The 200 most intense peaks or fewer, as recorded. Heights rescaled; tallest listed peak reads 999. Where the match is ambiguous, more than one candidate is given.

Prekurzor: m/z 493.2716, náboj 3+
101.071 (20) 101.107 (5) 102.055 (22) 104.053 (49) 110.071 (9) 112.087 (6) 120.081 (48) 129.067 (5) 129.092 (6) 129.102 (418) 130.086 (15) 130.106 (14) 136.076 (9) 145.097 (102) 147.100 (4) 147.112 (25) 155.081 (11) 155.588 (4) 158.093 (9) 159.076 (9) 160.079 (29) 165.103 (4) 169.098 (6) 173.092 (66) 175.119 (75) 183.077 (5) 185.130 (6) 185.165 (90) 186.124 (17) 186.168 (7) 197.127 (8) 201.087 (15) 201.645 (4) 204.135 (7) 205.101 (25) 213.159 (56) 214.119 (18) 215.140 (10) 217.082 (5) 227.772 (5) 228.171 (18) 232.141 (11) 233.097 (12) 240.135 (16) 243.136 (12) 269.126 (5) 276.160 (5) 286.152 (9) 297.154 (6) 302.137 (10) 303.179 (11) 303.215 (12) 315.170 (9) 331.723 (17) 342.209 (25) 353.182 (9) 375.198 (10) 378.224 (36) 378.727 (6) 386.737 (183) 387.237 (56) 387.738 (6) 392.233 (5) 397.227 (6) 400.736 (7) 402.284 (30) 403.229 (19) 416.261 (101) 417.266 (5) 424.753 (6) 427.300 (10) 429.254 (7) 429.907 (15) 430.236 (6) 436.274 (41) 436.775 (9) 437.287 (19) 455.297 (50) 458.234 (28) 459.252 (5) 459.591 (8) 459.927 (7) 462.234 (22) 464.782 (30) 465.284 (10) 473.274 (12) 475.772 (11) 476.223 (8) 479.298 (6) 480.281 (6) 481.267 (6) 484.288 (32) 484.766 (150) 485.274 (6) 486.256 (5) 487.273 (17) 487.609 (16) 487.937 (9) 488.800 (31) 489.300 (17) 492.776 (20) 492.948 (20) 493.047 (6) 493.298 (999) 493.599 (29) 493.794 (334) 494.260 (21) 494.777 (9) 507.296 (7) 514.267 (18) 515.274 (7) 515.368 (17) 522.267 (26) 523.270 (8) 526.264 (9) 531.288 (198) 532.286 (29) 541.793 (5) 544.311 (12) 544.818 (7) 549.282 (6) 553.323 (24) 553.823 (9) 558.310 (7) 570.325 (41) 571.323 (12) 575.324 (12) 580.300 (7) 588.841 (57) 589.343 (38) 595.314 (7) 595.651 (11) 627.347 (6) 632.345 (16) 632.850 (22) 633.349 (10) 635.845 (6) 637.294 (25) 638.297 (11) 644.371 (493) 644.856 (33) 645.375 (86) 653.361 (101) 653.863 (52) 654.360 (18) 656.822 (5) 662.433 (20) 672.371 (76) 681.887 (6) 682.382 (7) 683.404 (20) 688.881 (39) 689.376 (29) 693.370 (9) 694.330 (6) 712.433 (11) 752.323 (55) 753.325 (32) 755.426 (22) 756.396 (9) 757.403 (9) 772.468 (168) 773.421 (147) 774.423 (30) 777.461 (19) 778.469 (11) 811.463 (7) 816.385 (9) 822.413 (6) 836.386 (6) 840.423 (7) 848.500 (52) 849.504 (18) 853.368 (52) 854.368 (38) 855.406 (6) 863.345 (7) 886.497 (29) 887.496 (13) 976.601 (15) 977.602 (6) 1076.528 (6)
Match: TAEAEKADFLVKR 99%
PTMs: none
Chemical formula: C65H108N18O21
Calculated monoisotopic mass: 1476.7936 Da
Cleavages seen: 12 of 12
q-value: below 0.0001
Protein's organism: Akkermansia muciniphila
Order not fixed by the main ion series: none
Assigned peaks:
101.107 imm(K)
102.055 imm(E)
112.087 imm(R-NH3)
120.081 imm(F)
145.097 a2
155.081 b2-H2O
158.093 y1-NH3
173.092 b2
175.119 y1
201.645 y3²⁺
302.137 b3
303.215 y2
331.723 y5²⁺
402.284 y3
424.753 y7²⁺
459.591 y12³⁺
459.927 y12³⁺ iso1
462.234 internal KADF
480.281 y8-NH3²⁺
487.273 precursor-H2O³⁺
487.609 precursor-H2O³⁺ iso1
488.800 y8²⁺
489.300 y8²⁺ iso1
515.368 y4
544.311 y9-H2O²⁺
553.323 y9²⁺
553.823 y9²⁺ iso1
588.841 y10²⁺
589.343 y10²⁺ iso1
644.856 y11-NH3²⁺
653.361 y11²⁺
653.863 y11²⁺ iso1
654.360 y11²⁺ iso2
662.433 y5
688.881 y12²⁺
777.461 y6
778.469 y6 iso1
816.385 b8
848.500 y7
849.504 y7 iso1
976.601 y8
977.602 y8 iso1
1076.528 b10
Probable co-eluting peptide: GGVKLDLQR, charge 2, m/z 493.29; its peaks: b3 214.119, y2 303.179, y3 416.261, b5 455.297, y4 531.288, b6 570.325, y5 644.371, y6 772.468, b8 811.463

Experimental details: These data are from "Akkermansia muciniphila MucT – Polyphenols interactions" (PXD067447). Sample: Akkermansia muciniphila ATCC BAA-835. Sample conditions: strain: MucT (ATCC BAA-835); material: cells; medium: basal medium; treatment: vehicle control; time: 12 h. Peptides were generated by digestion with trypsin. The instrument was Orbitrap Exploris 480, and the fragmentation method was HCD.